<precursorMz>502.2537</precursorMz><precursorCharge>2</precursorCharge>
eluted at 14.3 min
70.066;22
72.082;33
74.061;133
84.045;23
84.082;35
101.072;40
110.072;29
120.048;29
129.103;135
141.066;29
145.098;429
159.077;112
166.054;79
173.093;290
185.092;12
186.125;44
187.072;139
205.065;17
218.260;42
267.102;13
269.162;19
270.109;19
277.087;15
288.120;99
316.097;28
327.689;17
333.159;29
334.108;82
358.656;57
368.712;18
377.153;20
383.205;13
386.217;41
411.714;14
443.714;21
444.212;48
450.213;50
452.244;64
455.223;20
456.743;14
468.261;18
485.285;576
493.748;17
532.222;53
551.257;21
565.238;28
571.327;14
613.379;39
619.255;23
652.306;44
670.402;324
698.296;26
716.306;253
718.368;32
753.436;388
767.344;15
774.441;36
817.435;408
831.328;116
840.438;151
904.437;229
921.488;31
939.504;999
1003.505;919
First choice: GEM[Oxidation]GKPRNV
Probability: 0.99
Also possible: none
Mods: oxidation on M3
Chemical formula: C40H70N14O14S
Explained intensity: 45%
Cleavages seen: 5 of 8
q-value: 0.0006
Organism: Homo sapiens
Measured neutral mass: 1002.493 Da
Stretches of unproven order: G1-E2, P6-N8
Ions assigned:
70.066;22 "Imm-P"
72.082;33 "Imm-V"
74.061;133 "?"
84.045;23 "Imm-E-H2O"
84.082;35 "Imm-K-NH3"
101.072;40 "?"
110.072;29 "?"
120.048;29 "?"
129.103;135 "?"
141.066;29 "?"
145.098;429 "?"
159.077;112 "a2"
166.054;79 "?"
173.093;290 "?"
185.092;12 "?"
186.125;44 "?"
187.072;139 "b2"
205.065;17 "?"
218.260;42 "?"
267.102;13 "?"
269.162;19 "?"
270.109;19 "b3-CH4SO"
277.087;15 "?"
288.120;99 "?"
316.097;28 "b3-H2O"
327.689;17 "?"
333.159;29 "internal M[Oxidation]GK"
334.108;82 "b3"
358.656;57 "?"
368.712;18 "?"
377.153;20 "?"
383.205;13 "?"
386.217;41 "?"
411.714;14 "?"
443.714;21 "b8++"
444.212;48 "?"
450.213;50 "?"
452.244;64 "?"
455.223;20 "b5-CH4SO"
456.743;14 "?"
468.261;18 "y4-NH3"
485.285;576 "y4"
493.748;17 "?"
532.222;53 "?"
551.257;21 "?"
565.238;28 "?"
571.327;14 "?"
613.379;39 "y5"
619.255;23 "?"
652.306;44 "?"
670.402;324 "y6"
698.296;26 "?"
716.306;253 "?"
718.368;32 "?"
753.436;388 "y7-CH4SO"
767.344;15 "?"
774.441;36 "?"
817.435;408 "y7"
831.328;116 "?"
840.438;151 "?"
904.437;229 "?"
921.488;31 "?"
939.504;999 "?"
1003.505;919 "p"
Likely also present: TADPSHQTM[Oxidation] [z=2] - y1 166.054, b2 173.093, y2 267.102, b3 288.120, y4 532.222, y5 619.255, y6 716.306, y7 831.328

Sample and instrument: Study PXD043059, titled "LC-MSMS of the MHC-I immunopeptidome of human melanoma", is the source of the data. Derived from Homo sapiens. Experimental condition: extract: MHC class I immunoprecipitated peptides. Was there a digestion step? No, the peptides were measured without protease treatment. MS instrument: orbitrap.